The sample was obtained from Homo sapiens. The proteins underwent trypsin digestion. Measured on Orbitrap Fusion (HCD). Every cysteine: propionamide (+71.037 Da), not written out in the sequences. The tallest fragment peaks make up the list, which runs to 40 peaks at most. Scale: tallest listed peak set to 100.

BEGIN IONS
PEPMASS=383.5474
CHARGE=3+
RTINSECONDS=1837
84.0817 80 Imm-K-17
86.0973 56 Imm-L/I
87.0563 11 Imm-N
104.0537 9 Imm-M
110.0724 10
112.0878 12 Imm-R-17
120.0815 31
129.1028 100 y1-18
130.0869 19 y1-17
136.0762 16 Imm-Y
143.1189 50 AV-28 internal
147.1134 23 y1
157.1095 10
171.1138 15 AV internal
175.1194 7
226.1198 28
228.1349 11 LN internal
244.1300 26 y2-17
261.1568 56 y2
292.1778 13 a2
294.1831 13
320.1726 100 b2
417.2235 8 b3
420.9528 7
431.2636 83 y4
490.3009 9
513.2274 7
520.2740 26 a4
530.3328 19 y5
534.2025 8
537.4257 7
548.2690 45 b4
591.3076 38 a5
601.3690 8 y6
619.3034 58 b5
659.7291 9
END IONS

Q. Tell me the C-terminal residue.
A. Lysine [K].

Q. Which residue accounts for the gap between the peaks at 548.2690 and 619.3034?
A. The two peaks differ by 71.0344; this matches alanine (A), residue mass 71.0371.

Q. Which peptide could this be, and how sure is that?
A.
1. RYPMAVGLNK [very strong, 99%]

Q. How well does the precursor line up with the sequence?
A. The deviation from the calculated m/z of 383.5463 is +2.8 ppm.

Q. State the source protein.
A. Large ribosomal subunit protein eL36 (RPL36, Q9Y3U8), residues 4 to 13.

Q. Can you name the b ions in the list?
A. b2, b3, b4 and b5.

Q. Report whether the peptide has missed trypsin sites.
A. Yes, 1: after R1.